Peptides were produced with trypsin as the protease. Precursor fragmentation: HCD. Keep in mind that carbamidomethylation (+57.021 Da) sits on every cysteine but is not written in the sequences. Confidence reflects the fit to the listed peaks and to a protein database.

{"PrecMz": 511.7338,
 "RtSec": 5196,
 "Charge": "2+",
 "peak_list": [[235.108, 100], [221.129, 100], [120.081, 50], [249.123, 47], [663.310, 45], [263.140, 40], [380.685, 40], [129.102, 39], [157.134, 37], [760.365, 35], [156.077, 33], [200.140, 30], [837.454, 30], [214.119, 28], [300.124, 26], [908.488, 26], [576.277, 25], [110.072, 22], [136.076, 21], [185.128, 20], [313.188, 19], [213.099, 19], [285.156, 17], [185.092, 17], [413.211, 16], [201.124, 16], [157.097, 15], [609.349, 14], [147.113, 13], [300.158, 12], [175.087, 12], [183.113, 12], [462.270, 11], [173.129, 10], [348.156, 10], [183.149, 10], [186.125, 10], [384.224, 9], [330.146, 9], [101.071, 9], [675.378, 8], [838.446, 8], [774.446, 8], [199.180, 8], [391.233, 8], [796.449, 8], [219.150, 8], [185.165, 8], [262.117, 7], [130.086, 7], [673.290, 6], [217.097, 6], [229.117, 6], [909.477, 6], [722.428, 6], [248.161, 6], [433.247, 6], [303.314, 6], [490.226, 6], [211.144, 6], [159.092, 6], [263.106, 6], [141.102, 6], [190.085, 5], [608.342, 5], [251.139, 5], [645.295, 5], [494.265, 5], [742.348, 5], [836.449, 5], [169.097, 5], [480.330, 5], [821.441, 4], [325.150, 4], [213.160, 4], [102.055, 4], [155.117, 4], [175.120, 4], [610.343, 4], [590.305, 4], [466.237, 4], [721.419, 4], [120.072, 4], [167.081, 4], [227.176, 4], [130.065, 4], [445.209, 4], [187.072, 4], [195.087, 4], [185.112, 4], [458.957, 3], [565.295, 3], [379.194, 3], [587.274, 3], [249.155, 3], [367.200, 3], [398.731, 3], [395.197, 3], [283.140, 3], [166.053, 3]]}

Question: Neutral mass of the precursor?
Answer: 1021.453 Da, which is the difference m/z − 1.00728 multiplied by 2.

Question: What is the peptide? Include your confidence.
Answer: DFPSYLSGH (near certain, 99%)

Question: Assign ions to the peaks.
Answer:
  110.072 imm H
  120.081 imm F
  136.076 imm Y
  156.077 y(1)
  195.087 y(2)-H2O
  213.099 y(2)
  235.108 a(2)
  263.106 b(2)
  330.146 int. PSY-H2O
  348.156 int. PSY
  380.685 y(7)(2+)
  413.211 y(4)
  445.209 y(8)-H2O(2+)
  576.277 y(5)
  645.295 y(6)-H2O
  663.310 y(6)
  742.348 y(7)-H2O
  760.365 y(7)

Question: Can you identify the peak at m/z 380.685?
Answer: What appears at m/z 380.685 is y(7)(2+), namely the last 7 residues (PSYLSGH), charge 2+.

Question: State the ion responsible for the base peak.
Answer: The signal at m/z 235.108 corresponds to a(2), namely the first 2 residues (DF), charge 1+, minus CO.

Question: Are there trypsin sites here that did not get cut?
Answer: Zero missed sites.

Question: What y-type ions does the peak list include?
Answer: y1, y2, y4, y5, y6 and y7.